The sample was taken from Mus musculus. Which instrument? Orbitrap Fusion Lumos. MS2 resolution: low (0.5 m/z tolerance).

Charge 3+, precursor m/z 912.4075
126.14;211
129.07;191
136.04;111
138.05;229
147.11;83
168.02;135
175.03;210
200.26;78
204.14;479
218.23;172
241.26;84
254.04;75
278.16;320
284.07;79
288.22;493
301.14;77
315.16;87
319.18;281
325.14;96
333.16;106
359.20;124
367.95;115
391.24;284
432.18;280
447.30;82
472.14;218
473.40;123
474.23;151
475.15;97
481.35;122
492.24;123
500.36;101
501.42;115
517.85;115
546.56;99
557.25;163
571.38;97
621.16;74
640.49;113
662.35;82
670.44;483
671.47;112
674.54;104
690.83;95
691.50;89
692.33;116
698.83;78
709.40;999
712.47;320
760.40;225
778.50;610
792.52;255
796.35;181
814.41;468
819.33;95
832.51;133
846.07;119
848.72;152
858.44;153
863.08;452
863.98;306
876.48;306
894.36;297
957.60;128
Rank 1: unidentified
Neutral mass: 2734.201 Da